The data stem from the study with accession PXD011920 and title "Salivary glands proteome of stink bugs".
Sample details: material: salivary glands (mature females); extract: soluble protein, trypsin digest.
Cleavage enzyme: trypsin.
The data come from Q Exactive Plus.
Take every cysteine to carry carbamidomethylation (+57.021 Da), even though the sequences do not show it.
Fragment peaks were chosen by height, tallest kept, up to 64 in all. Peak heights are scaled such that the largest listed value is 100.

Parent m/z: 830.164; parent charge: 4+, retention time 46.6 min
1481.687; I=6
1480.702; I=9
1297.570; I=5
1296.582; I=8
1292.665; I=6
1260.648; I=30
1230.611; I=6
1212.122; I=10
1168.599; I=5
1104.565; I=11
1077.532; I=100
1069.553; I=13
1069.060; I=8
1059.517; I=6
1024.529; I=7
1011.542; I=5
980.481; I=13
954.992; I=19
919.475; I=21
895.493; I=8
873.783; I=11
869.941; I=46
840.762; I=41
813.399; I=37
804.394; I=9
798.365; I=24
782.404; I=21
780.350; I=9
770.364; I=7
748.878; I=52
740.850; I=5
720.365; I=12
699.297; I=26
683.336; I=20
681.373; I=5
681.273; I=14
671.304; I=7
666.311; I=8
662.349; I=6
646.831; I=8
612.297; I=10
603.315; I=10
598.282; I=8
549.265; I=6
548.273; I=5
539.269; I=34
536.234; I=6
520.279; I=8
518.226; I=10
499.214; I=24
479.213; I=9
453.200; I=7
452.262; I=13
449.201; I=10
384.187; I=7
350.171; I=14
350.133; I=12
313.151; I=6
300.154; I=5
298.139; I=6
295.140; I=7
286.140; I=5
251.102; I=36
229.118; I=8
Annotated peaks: no ion series assigned
Leading candidate: unknown
Precursor neutral mass: 3316.627 Da